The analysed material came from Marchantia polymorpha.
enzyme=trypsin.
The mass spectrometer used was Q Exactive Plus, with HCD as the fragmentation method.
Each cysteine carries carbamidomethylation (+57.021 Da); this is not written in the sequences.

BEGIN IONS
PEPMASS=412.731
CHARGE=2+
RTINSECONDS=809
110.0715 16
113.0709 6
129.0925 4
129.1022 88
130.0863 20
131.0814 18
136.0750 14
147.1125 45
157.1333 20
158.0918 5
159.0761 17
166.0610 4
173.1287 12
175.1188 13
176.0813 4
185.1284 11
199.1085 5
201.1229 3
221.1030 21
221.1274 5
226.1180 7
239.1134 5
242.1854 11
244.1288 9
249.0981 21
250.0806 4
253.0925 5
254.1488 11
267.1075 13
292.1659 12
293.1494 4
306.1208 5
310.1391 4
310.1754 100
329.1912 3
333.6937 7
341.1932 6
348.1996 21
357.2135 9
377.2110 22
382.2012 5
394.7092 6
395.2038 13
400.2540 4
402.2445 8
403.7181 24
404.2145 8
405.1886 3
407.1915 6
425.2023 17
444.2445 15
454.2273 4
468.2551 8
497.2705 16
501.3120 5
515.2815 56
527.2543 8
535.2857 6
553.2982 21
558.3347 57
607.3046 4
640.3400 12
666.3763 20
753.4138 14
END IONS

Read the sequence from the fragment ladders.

The precursor is at m/z 412.731, its charge is 2+, and its neutral mass is 823.447 Da.

From the C-terminus, the y series, with water plus one proton (19.018) as its origin:
y1 147.1125: +128.0947 = K
y2 310.1754: +163.0629 = Y
y3 425.2023: +115.0269 = D
y4 553.2982: +128.0959 = K
y5 666.3763: +113.0781 = L/I
y6 753.4138: +87.0375 = S
Whole peptide (MH+) minus the last y ion: 71.04 = A

b-ion series, N-terminus onward, starting at 1.007 (a proton):
b2 159.0761: +158.0688 = a gap that may be A + S, or G + T (this step gives no order)
b4 400.2540: +241.1779 = a gap that may be K + L/I (this step gives no order)
b5 515.2815: +115.0275 = D
Gap between the last b ion and the whole peptide (MH+, less water): 291.16 = a gap that may be K + Y (this step gives no order)

The peptide ASLKDYK is the match, with a theoretical mass of 823.444 Da. Telling L from I takes more than these masses.

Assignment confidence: confident, 99%
Fragment annotation: [(147.1125, "y1 +K"), (310.1754, "y2 +Y"), (425.2023, "y3 +D"), (553.2982, "y4 +K"), (666.3763, "y5 +L"), (333.6937, "y5^2"), (753.4138, "y6 +S"), (377.2110, "y6^2"), (159.0761, "b2 +AS"), (400.2540, "b4 +LK"), (515.2815, "b5 +D"), (129.1022, "y1-H2O"), (130.0863, "y1-NH3"), (292.1659, "y2-H2O"), (293.1494, "y2-NH3"), (407.1915, "y3-H2O"), (535.2857, "y4-H2O"), (254.1488, "b3-H2O"), (497.2705, "b5-H2O"), (131.0814, "a2"), (404.2145, "precursor-NH3^2"), (173.1287, "int SL-CO"), (201.1229, "int SL"), (242.1854, "int LK"), (244.1288, "int KD"), (357.2135, "int LKD"), (444.2445, "int SLKD"), (136.0750, "immonium Y")]